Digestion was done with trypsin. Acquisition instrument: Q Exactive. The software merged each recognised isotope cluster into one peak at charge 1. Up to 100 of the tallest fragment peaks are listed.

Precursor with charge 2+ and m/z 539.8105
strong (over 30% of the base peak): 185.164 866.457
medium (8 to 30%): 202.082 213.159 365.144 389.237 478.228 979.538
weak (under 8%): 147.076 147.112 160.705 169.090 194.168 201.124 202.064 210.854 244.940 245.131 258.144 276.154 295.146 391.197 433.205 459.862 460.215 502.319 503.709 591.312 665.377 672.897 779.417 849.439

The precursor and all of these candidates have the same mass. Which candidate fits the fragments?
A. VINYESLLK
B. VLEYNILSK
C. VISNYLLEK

VISNYLLEK, listed as C. The b and y ions that match come to 4 for A, 4 for B and 9 for C.

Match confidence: confident, 99%
Peak labels:
147.11,y1
185.16,a2
201.12,internal-IS
202.08,internal-SN
213.16,b2
258.14,y2-H2O
276.15,y2
365.14,internal-SNY
389.24,y3
391.20,internal-NYL
478.23,internal-ISNY
502.32,y4
665.38,y5
779.42,y6
849.44,y7-NH3
866.46,y7
979.54,y8